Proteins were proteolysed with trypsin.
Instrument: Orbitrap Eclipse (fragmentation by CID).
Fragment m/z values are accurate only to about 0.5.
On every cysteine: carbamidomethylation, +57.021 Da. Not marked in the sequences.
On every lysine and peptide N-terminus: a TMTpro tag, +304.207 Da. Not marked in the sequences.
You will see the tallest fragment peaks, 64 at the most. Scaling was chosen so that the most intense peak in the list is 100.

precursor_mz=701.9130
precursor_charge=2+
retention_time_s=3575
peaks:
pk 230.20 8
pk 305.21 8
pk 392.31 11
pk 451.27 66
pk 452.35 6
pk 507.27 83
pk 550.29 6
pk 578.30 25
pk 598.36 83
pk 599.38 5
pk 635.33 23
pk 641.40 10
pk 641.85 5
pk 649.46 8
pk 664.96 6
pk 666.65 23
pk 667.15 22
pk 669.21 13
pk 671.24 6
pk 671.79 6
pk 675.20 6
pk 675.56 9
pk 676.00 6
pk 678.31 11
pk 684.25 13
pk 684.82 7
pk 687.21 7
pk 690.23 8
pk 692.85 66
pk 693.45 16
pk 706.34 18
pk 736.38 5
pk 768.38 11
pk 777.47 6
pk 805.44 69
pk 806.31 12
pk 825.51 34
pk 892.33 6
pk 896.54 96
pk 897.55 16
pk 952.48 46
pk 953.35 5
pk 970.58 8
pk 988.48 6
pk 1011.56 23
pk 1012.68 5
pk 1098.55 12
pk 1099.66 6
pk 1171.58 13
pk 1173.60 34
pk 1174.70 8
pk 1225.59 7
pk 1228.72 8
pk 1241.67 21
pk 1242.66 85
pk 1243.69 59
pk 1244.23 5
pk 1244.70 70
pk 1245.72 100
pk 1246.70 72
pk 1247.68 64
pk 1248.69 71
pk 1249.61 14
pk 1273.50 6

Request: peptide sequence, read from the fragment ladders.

Precursor m/z = 701.9130, charge = 2+, neutral mass = 1401.811 Da.

The y series goes from the C-terminus, and its starting value is water plus a proton (19.018):
y1 451.27: +432.25 = K(+304.21)
y2 598.36: +147.09 = F
y4 768.38: +170.02 = a gap, perhaps A + V, or G + L/I
y5 825.51: +57.13 = G
y6 896.54: +71.03 = A
y7 1011.56: +115.02 = D
Subtract the last y ion from the whole peptide (MH+): 391.26 = S with the terminal +304.21

b series, read from the N-terminus, starting from a proton (1.007):
b1 392.31: +391.30 = S with the terminal +304.21
b2 507.27: +114.96 = D
b3 578.30: +71.03 = A
b4 635.33: +57.03 = G
b5 706.34: +71.01 = A
b6 805.44: +99.10 = V
b7 952.48: +147.04 = F
The whole peptide (MH+ - H2O) lies 432.33 above the last b ion, matching K(+304.21)

So the match is SDAGAVFK, and its mass works out to 1401.811 Da.

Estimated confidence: almost certain
Labelled peaks: y1 451.27; y2 598.36; y4 768.38; y5 825.51; y6 896.54; y7 1011.56; b1 392.31; b2 507.27; b3 578.30; b4 635.33; b5 706.34; b6 805.44; b7 952.48; a3 550.29; a6 777.47; precursor-H2O^2+ 692.85; y1 M+1 452.35; y2 M+1 599.38; b6 M+1 806.31; y6 M+1 897.55; b7 M+1 953.35; y7 M+1 1012.68